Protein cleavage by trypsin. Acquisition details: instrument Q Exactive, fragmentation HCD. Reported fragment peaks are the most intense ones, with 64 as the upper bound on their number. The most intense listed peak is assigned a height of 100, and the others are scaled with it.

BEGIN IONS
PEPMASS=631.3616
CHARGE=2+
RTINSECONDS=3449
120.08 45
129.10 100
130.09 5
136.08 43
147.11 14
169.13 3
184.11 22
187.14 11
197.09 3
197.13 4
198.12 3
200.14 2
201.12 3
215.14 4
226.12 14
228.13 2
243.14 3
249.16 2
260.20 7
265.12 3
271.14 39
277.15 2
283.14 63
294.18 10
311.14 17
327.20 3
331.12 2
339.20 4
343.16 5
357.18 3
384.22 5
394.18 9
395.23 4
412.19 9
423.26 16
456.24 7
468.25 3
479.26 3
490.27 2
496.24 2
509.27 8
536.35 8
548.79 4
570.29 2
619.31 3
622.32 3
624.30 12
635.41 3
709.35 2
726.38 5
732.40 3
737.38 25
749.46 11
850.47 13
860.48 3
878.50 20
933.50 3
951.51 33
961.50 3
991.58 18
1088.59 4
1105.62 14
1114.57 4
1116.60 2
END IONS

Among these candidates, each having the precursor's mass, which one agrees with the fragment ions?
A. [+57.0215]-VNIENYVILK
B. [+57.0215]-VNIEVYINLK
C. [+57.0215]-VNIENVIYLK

C; [+57.0215]-VNIENVIYLK. Series b and y, matched ions: 9 for A, 8 for B and 12 for C.

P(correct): 85%
Fragment matches:
129.10 a1
130.09 y1-17
136.08 Imm-Y
147.11 y1
200.14 NI-28 internal
228.13 NI internal
243.14 a2
249.16 IY-28 internal
260.20 y2
271.14 b2
277.15 IY internal
327.20 NVI internal
343.16 ENV internal
357.18 NIE internal
384.22 b3
423.26 y3
456.24 IENV internal
490.27 NVIY internal
496.24 b4-17
536.35 y4
635.41 y5
709.35 b6-17
726.38 b6
749.46 y6
860.48 y7-18
878.50 y7
991.58 y8
1088.59 y9-17
1105.62 y9